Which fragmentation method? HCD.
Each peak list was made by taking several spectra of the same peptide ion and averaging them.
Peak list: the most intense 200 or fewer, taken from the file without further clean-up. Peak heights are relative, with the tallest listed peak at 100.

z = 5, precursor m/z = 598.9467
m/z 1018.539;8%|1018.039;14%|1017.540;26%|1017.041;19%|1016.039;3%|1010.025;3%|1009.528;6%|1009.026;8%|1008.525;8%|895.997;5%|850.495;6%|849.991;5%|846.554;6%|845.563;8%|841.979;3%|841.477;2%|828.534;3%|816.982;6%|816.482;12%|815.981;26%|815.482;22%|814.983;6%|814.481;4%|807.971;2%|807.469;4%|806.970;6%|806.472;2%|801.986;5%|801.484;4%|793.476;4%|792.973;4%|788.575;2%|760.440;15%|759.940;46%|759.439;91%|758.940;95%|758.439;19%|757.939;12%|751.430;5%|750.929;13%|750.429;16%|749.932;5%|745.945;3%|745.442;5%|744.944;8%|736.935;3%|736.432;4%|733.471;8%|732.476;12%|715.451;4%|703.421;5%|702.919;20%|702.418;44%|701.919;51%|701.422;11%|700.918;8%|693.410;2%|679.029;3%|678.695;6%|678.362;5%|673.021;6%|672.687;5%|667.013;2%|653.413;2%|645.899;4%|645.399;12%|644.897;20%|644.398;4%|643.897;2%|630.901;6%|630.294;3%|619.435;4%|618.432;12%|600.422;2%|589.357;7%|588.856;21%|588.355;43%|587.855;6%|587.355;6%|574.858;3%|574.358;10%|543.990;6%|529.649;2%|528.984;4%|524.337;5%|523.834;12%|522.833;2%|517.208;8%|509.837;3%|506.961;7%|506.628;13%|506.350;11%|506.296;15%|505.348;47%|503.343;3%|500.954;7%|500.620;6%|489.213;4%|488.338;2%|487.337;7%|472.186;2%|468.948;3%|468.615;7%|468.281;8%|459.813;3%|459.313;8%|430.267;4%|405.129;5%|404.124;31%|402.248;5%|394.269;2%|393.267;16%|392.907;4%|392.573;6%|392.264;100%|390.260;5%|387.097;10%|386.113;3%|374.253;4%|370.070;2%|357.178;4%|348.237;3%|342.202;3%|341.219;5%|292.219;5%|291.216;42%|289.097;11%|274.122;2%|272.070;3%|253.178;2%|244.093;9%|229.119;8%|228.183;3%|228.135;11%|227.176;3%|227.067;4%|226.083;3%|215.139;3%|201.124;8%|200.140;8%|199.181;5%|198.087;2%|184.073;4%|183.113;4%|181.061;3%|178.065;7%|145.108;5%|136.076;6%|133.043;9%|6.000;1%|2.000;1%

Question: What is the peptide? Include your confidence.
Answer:
1. (+144.10)-K(+144.10)K(+144.10)VEEELNNIC(+57.02)QDILNLLTK(+144.10) | 0.99

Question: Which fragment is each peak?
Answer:
imm(C(cam)): 133.043
intact tag: 145.108
int IL-CO: 199.181
int LN-CO: 200.140
int VE-CO: 201.124
int LT: 215.139
int IL: 227.176
int LN: 228.135
int VE: 229.119
int QD: 244.093
y3++: 253.178
int IC(+57.02): 274.122
int C(+57.02)Q: 289.097
y1: 291.216
y1 M+1: 292.219
int ILN: 341.219
int DIL: 342.202
int ELN: 357.178
y2-H2O: 374.253
y2: 392.264
b6+++: 392.573
b6+++ M+1: 392.907
y2 M+1: 393.267
y2 M+2: 394.269
int C(+57.02)QD: 404.124
int C(+57.02)QD M+1: 405.129
b7+++: 430.267
b4++: 459.313
b4++ M+1: 459.813
b8+++: 468.281
b8+++ M+1: 468.615
b8+++ M+2: 468.948
y3-H2O: 487.337
y3-H2O M+1: 488.338
y3: 505.348
b9+++: 506.296
y3 M+1: 506.350
b9+++ M+1: 506.628
b9+++ M+2: 506.961
int IC(+57.02)QD: 517.208
b5++: 523.834
b5++ M+1: 524.337
b10+++: 543.990
b6++: 588.355
b6++ M+1: 588.856
b6++ M+2: 589.357
y4-H2O: 600.422
y4: 618.432
y4 M+1: 619.435
b7++: 644.897
b7++ M+1: 645.399
b7++ M+2: 645.899
b13+++: 678.362
b13+++ M+1: 678.695
b13+++ M+2: 679.029
b8-NH3++: 693.410
b8++: 701.919
b8++ M+1: 702.418
b8++ M+2: 702.919
b8++ M+3: 703.421
y5-NH3: 715.451
y5: 732.476
y5 M+1: 733.471
b9-H2O++: 749.932
b9-NH3++: 750.429
b9-NH3++ M+1: 750.929
b9-NH3++ M+2: 751.430
b9++: 758.940
b9++ M+1: 759.439
b9++ M+2: 759.940
b9++ M+3: 760.440
b3: 788.575
b10-H2O++: 806.472
b10-NH3++: 806.970
b10-NH3++ M+1: 807.469
b10-NH3++ M+2: 807.971
b10++: 815.482
b10++ M+1: 815.981
b10++ M+2: 816.482
b10++ M+3: 816.982
y6-NH3: 828.534
y6: 845.563
y6 M+1: 846.554
b13-NH3++: 1008.525
b13-NH3++ M+1: 1009.026
b13-NH3++ M+2: 1009.528
b13-NH3++ M+3: 1010.025
b13++: 1017.041
b13++ M+1: 1017.540
b13++ M+2: 1018.039
b13++ M+3: 1018.539

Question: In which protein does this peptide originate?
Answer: 14-3-3 protein I (14-3-3I, C0H4V6), residues 99 to 118.

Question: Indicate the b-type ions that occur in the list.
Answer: b3, b4, b5, b6, b7, b8, b9, b10 and b13.